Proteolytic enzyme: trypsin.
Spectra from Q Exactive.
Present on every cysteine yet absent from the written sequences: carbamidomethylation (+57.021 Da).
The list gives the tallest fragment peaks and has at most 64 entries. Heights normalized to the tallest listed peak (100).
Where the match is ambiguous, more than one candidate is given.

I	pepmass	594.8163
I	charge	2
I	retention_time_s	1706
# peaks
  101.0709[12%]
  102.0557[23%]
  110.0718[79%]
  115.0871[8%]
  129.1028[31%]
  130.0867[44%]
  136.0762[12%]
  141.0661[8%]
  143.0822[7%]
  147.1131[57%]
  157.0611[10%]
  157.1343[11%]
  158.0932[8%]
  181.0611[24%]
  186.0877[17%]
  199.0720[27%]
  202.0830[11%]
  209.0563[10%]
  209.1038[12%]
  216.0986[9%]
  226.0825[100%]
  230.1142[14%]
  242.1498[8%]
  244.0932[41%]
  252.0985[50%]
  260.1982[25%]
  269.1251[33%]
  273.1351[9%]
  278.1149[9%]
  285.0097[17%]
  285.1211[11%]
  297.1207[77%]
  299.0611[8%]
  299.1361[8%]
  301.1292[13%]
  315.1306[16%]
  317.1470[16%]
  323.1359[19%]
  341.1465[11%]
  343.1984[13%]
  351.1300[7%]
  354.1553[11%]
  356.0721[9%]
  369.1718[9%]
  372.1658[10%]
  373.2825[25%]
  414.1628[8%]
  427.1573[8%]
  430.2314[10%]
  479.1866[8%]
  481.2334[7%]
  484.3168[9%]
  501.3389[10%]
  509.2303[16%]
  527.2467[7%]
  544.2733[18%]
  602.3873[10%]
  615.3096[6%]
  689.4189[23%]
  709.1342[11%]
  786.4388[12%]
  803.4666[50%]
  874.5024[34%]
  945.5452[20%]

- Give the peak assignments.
  226.0825 (b2-H2O), 297.1207 (b3-H2O), 147.1131 (y1), 803.4666 (y7), 130.0867 (y1-NH3), 244.0932 (b2), 874.5024 (y8), 129.1028 (y1-H2O), 260.1982 (y2), 373.2825 (y3), 102.0557 (a1), 689.4189 (y6), 945.5452 (y9), 186.0877 (internal NA), 315.1306 (b3), 317.1470 (internal STQ), 230.1142 (internal TQ), 343.1984 (internal TQL), 786.4388 (y7-NH3), 101.0709 (Q immonium), 202.0830 (internal NS), 602.3873 (y5), 430.2314 (internal STQL), 501.3389 (y4), 216.0986 (a2), 484.3168 (y4-NH3), 299.1361 (internal STQ-H2O), 158.0932 (internal NA-CO), 242.1498 (internal QL), 115.0871 (internal AA-CO), 143.0822 (internal AA)

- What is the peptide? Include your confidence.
  - ENAANSTQLIK: very strong

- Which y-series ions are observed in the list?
  y1, y2, y3, y4, y5, y6, y7, y8 and y9.

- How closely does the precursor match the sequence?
  A theoretical m/z of 594.8146 puts the error at +2.9 ppm.

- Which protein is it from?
  HAMP domain-containing protein (FUT82_10275, A0AAE6IU31, Treponema phagedenis), residues 490 to 500; number of other genes with the same peptide: 1.